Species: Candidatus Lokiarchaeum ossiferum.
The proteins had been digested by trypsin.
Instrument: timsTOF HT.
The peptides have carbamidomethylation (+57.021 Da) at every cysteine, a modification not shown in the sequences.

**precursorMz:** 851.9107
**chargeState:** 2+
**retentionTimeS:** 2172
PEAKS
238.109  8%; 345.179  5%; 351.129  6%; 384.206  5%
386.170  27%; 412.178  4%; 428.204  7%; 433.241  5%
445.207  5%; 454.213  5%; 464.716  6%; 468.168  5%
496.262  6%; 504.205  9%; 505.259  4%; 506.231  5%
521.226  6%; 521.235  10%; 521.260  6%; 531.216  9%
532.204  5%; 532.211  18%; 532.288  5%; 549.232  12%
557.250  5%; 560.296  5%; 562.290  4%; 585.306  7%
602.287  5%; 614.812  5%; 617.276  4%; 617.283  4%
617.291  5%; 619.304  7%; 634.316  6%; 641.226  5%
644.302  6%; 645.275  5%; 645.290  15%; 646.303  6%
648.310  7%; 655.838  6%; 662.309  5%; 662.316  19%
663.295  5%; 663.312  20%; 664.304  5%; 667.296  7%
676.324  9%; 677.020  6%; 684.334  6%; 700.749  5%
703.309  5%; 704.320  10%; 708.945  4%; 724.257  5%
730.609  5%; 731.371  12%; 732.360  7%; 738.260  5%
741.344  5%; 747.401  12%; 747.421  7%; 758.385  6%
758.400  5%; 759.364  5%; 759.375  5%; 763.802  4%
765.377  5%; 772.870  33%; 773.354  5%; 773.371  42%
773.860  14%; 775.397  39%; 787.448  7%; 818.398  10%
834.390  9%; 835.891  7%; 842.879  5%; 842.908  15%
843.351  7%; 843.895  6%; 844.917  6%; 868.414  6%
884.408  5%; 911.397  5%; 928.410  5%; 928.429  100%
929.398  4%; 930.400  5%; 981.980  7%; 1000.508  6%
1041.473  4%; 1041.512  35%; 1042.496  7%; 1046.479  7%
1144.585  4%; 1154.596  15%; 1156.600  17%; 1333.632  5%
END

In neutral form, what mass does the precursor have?
1701.807 Da, where the mass equals 2 times (m/z − 1.00728).

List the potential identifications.
1. GVNDYIIPQGCQNPK (99%)

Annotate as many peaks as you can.
y5: 646.303
y6: 703.309
y8: 928.429
y8^2: 464.716
y9: 1041.512
y9^2: 521.260
y10: 1154.596
y13^2: 773.860
b4: 386.170
b5: 549.232
b6: 662.316
b7: 775.397
b9: 1000.508
y8-NH3: 911.397
b5-H2O: 531.216
b5-NH3: 532.204
b6-H2O: 644.302
b6-NH3: 645.290
b7-NH3: 758.385
a5: 521.235
a6: 634.316
a7: 747.401
parent-H2O^2: 842.908

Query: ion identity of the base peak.
Ion: y8. m/z: 928.429. Corresponds to the last 8 residues (PQGCQNPK), charge 1+.

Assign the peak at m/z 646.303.
That peak, m/z 646.303, is y5: the last 5 residues (CQNPK), charge 1+.

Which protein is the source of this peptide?
Bifunctional NAD(P)H-hydrate repair enzyme (nnrE, A0ABY6HX01), residues 425 to 439.

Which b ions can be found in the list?
b4, b5, b6, b7 and b9.